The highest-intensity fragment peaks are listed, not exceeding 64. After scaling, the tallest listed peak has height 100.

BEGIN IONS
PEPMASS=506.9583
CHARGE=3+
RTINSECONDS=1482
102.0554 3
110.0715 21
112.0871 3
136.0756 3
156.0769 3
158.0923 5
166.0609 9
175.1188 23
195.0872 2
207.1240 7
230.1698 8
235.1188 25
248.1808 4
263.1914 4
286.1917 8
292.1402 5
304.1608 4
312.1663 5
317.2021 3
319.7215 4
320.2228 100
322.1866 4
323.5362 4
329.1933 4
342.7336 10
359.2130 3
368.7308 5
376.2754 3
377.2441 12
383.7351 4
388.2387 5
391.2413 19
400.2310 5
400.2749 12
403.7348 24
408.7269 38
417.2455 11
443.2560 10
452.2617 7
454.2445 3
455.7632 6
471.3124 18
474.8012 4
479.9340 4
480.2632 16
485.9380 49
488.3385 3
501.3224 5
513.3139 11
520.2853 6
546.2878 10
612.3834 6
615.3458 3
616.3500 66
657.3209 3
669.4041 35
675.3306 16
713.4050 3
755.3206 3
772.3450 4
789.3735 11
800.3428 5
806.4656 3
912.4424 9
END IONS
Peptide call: (+229.16)-SALDPHGVIAPGR - confident
Molecular formula: C64[13C]4H112N19[15N]O19; Precursor error: +0.9 ppm; Matched intensity: 34%; Bond coverage: 11 of 12; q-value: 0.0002; Neutral mass: 1517.853 Da; Order not fixed by the main ion series: P11-G12
Fragment matches:
b(4)+ 616.35
y(7)+ 669.40
y(8)++ 403.73
y(1)+ 175.12
immonium H 110.07
y(5)+ 513.31
whole tag 230.17
y(9)++ 452.26
y(6)+ 612.38
y(4)+ 400.23
y(3)-NH3+ 312.17
int. PHG 292.14
b(2)+ 388.24
b(3)+ 501.32
y(1)-NH3+ 158.09
y(3)+ 329.19
b(5)+ 713.41
b(7)++ 454.24
b(1)+ 317.20
immonium R-NH3 112.09
y(8)+ 806.47

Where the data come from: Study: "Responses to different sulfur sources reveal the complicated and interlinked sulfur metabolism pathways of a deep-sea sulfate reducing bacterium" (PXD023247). The biological material was derived from Oceanidesulfovibrio marinus. Sample details: run type: fraction series; strain: CS1; material: cells. The proteins were cleaved with trypsin. The spectra come from Q Exactive Plus, and fragmentation was by HCD.